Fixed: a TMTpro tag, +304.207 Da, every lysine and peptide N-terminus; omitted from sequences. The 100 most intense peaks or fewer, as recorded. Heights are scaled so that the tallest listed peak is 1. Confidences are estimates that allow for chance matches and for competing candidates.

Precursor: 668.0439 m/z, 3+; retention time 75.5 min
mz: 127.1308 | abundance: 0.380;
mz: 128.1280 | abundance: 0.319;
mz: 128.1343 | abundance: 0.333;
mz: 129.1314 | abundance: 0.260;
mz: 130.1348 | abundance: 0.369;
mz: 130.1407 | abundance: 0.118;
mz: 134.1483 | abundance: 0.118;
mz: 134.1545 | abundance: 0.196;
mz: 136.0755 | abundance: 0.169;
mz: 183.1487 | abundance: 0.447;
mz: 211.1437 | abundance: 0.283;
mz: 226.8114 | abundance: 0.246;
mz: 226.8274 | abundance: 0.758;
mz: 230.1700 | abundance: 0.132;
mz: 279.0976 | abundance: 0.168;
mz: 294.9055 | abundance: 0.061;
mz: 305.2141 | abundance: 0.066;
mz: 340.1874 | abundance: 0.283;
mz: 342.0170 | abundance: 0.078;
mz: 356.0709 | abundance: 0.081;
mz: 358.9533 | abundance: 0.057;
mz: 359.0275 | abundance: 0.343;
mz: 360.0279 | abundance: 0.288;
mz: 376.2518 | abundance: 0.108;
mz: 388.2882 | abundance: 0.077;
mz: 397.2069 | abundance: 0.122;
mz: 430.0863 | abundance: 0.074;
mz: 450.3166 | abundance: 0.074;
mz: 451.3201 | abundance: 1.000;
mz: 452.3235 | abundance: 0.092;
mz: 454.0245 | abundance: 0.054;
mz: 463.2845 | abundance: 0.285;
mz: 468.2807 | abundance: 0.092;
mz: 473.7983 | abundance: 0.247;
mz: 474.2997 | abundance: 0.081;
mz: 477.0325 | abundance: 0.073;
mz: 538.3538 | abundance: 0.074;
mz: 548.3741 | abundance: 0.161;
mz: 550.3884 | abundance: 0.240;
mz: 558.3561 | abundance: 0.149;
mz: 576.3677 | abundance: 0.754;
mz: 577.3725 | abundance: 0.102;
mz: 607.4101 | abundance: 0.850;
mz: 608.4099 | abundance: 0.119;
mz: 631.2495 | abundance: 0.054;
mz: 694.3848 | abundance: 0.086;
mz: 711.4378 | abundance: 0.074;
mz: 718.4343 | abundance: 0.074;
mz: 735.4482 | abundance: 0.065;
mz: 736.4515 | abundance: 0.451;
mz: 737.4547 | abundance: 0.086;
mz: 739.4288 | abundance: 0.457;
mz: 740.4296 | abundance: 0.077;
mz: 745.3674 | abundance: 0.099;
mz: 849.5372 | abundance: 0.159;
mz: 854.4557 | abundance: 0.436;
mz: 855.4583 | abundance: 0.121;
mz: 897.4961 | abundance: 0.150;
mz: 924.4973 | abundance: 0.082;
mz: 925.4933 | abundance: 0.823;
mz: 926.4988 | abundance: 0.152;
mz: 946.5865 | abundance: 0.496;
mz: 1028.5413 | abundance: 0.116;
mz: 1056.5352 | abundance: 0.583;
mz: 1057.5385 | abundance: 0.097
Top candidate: ASIYN(+0.98)AMPLEGVK
Confidence in the match: 99%
Could also be: nothing close
Monoisotopic mass: 2001.1102 Da
Precursor error: -0.2 ppm
Bonds covered: 12 of 12
Labelled peaks: 451.3201 is y1, 550.3884 is y2, 607.4101 is y3, 736.4515 is y4, 849.5372 is y5, 946.5865 is y6, 473.7983 is y6++, 376.2518 is b1, 463.2845 is b2, 576.3677 is b3, 739.4288 is b4, 854.4557 is b5, 925.4933 is b6, 1056.5352 is b7, 558.3561 is b3-H2O, 548.3741 is a3, 711.4378 is a4, 897.4961 is a6, 1028.5413 is a7, 183.1487 is int. PL-CO, 211.1437 is int. PL, 279.0976 is int. YN(+0.98), 340.1874 is int. PLE, 397.2069 is int. PLEG, 136.0755 is imm(Y), 305.2141 is cleaved tag, 127.1308 is reporter, 128.1280 is reporter, 128.1343 is reporter, 129.1314 is reporter, 130.1348 is reporter, 130.1407 is reporter, 134.1483 is reporter, 134.1545 is reporter, 452.3235 is y1 isotope, 474.2997 is y6++ isotope, 577.3725 is b3 isotope, 608.4099 is y3 isotope, 737.4547 is y4 isotope, 740.4296 is b4 isotope, 855.4583 is b5 isotope, 926.4988 is b6 isotope, 1057.5385 is b7 isotope

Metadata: Proteolysis was carried out with trypsin. The data come from Orbitrap Fusion Lumos.